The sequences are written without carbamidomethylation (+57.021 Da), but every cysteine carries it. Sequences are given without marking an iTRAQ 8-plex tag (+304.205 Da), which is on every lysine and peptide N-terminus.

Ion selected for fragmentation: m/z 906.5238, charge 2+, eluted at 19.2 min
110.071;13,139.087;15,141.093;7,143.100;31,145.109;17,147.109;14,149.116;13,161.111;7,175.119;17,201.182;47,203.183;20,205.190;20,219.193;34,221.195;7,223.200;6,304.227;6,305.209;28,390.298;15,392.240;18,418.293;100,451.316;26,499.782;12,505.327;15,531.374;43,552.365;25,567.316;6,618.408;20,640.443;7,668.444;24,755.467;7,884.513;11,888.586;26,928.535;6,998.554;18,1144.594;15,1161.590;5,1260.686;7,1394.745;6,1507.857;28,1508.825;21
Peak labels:
| m/z | ion |
|---|---|
| 418.293 | b1 |
| 531.374 | b2 |
| 305.209 | cleaved tag |
| 451.316 | y1 |
| 552.365 | y2 |
| 668.444 | b3 |
| 998.554 | b6 |
| 1144.594 | y7 |
| 390.298 | a1 |
| 110.071 | imm. H |
| 499.782 | b6^2 |
| 884.513 | b5 |
| 640.443 | a3 |
| 1260.686 | b8 |
| 755.467 | b4 |
| 928.535 | y5 |
| 1394.745 | y9 |
Best hit: LLHSENYVTK
Estimated confidence: secure
PTMs: only the fixed ones
Formula: C68[13C]14H134N20[15N]2O23
Observed mass: 1811.033 Da
Order not shown by the fragments: Y7-V8

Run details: The proteins underwent trypsin digestion. The instrument was Q Exactive.